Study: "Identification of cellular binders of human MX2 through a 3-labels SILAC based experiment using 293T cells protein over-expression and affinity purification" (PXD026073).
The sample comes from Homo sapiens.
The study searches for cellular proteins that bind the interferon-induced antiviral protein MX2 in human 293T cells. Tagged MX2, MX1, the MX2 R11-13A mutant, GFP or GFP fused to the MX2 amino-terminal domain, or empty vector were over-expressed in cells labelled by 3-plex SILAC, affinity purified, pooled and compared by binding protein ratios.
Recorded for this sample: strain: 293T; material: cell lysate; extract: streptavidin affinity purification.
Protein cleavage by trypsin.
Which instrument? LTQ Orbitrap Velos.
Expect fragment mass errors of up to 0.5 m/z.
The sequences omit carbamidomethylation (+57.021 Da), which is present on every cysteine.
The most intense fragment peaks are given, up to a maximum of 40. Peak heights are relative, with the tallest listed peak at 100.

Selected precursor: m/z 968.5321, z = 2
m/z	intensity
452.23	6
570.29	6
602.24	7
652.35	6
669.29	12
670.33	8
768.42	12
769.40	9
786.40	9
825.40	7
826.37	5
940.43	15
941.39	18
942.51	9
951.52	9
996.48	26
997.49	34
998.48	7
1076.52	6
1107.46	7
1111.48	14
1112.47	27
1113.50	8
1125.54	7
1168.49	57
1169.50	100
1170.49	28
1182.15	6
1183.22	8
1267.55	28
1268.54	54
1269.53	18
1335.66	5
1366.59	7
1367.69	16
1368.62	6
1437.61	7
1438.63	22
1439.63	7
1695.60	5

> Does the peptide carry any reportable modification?
Yes. To report: a heavy SILAC label on R19.

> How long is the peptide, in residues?
Peptide length = 19 residues.

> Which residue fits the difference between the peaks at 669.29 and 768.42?
The difference is 99.13, which corresponds to valine (V), residue mass 99.07.

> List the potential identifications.
1. AQSLVAVVGDPIALCSIGR[+10.0083] | very strong, 99%

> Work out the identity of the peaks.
{"570.29": "b6", "602.24": "y5", "652.35": "b7-NH3", "669.29": "b7", "768.42": "b8", "786.40": "y7", "825.40": "b9", "940.43": "b10", "996.48": "y9", "1111.48": "y10", "1168.49": "y11", "1267.55": "y12", "1366.59": "y13", "1437.61": "y14"}